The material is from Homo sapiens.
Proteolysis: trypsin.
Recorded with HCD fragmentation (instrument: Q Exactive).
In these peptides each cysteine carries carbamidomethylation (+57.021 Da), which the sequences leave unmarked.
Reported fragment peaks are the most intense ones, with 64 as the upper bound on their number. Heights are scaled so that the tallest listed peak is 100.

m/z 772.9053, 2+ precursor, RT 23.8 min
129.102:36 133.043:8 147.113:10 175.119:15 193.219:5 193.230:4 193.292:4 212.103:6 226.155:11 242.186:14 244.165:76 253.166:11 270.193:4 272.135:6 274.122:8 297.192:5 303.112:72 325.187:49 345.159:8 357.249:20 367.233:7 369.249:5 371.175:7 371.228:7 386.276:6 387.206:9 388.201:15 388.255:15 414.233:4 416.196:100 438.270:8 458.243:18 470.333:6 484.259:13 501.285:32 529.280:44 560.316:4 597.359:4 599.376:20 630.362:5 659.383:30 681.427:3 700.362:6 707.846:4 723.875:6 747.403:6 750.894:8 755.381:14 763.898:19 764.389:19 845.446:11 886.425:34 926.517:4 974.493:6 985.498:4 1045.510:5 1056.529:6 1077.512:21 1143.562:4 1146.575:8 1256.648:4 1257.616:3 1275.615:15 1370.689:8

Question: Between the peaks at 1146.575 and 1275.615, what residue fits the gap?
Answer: The residue mass of glutamate (E) is 129.043, which matches the gap of 129.040.

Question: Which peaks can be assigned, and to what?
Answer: 175.119 is y1 +R | 560.316 is y5 | 659.383 is y6 +V | 845.446 is y8 +AD | 974.493 is y9 +E | 1146.575 is y11 +TA | 1275.615 is y12 +E | 270.193 is b2 +LR | 700.362 is b6 | 886.425 is b8 +AD | 985.498 is b9 +V | 1056.529 is b10 +A | 1143.562 is b11 +S | 1256.648 is b12 +L | 1370.689 is b13 +N | 272.135 is y2-NH3 | 1257.616 is y12-H2O | 707.846 is y13-NH3++ | 253.166 is b2-NH3 | 763.898 is precursor-H2O++ | 764.389 is precursor-NH3++ | 371.228 is internal VASL

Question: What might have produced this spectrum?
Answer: LRETAEADVASLNR
Certainty: confident, 99%

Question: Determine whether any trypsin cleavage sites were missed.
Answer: 1; cleavage was missed after R2.

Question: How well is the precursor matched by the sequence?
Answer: The theoretical m/z is 772.9050, which gives an error of +0.4 ppm.

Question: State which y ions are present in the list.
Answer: y1, y5, y6, y8, y9, y11 and y12.

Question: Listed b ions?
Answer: b2, b6, b8, b9, b10, b11, b12 and b13.